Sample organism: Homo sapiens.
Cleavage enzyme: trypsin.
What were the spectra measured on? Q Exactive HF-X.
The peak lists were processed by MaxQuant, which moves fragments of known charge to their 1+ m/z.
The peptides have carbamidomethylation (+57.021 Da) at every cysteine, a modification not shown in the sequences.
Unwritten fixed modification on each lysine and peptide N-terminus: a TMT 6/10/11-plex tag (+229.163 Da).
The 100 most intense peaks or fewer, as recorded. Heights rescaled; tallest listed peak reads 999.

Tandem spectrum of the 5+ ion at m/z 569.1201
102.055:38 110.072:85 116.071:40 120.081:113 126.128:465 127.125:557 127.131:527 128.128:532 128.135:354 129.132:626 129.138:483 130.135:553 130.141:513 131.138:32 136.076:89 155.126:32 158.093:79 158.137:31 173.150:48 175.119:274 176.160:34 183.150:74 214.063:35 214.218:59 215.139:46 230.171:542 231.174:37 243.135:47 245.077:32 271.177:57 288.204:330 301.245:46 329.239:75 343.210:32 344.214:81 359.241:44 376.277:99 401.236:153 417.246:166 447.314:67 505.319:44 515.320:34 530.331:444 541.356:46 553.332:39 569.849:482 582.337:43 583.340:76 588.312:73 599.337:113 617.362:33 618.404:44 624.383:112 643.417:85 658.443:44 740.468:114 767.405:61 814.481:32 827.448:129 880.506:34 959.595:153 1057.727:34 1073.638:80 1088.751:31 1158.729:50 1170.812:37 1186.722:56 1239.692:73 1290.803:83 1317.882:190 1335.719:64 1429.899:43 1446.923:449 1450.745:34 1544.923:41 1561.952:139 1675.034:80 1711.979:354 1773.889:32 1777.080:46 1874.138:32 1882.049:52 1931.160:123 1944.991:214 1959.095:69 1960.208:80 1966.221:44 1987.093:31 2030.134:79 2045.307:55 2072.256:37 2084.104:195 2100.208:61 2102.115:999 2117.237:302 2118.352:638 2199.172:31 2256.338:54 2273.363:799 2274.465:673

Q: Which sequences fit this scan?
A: VWHDKDKDTSSDPLLELR
ID confidence: 0.99

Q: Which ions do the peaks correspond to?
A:
ion	m/z
immonium E	102.055
immonium H	110.072
reporter ion	126.128
reporter ion	127.125
reporter ion	127.131
reporter ion	128.128
reporter ion	128.135
reporter ion	129.132
reporter ion	129.138
reporter ion	130.135
reporter ion	130.141
reporter ion	131.138
y1-17	158.093
y1	175.119
tag ion	230.171
tag ion isotope	231.174
y2-17	271.177
y2	288.204
a1	301.245
b1	329.239
y3	417.246
b2	515.320
y4	530.331
a3	624.383
y5	643.417
y6	740.468
b4	767.405
b6	1239.692
b8	1711.979
b10-18	1882.049
a11	1959.095
b11	1987.093
b12-18	2084.104
b12	2102.115
b13	2199.172